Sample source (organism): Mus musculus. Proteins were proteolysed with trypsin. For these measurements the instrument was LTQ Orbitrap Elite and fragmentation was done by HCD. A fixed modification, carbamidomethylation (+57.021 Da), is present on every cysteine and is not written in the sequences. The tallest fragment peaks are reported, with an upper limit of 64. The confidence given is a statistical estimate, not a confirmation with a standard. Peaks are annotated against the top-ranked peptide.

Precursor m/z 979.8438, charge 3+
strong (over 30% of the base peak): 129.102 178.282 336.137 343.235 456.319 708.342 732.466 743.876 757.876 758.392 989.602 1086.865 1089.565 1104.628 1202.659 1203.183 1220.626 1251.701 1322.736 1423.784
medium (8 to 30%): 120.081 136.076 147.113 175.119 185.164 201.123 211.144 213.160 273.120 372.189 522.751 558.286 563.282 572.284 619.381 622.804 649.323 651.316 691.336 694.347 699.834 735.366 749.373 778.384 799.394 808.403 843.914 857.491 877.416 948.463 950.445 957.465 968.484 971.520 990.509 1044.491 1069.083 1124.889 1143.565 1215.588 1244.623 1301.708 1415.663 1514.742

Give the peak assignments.
* 147.113 = y(1) +K
* 343.235 = y(3) +PV
* 456.319 = y(4) +L
* 619.381 = y(5) +Y
* 732.466 = y(6) +L
* 989.602 = y(9) +GSI
* 1104.628 = y(10) +D
* 1251.701 = y(11) +F
* 1322.736 = y(12) +A
* 1423.784 = y(13) +T
* 1301.708 = y(24)++
* 336.137 = b(3) +FGM
* 957.465 = b(8)
* 1044.491 = b(9) +S
* 522.751 = b(9)++
* 1143.565 = b(10) +V
* 572.284 = b(10)++
* 1244.623 = b(11) +T
* 622.804 = b(11)++
* 651.316 = b(12)++ +G
* 1415.663 = b(13) +N
* 708.342 = b(13)++
* 1514.742 = b(14) +V
* 757.876 = b(14)++
* 808.403 = b(15)++ +T
* 843.914 = b(16)++ +A
* 129.102 = y(1)-H2O
* 563.282 = b(10)-H2O++
* 699.834 = b(13)-NH3++
* 799.394 = b(15)-H2O++
* 201.123 = internal VT
* 211.144 = internal LP
* 273.120 = internal TGN
* 372.189 = internal VTGN
* 120.081 = F immonium
* 136.076 = Y immonium

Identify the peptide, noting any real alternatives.
1. FGMLKDHQSVTGNVTAFDGSILYLPVK - 0.99
Likely interfering peptide: SSAGLDKVIVLWTANTER (2+, m/z 980.53): y(1) 175.119, y(6) 691.336, y(7) 877.416, y(9) 1089.565, y(10) 1202.659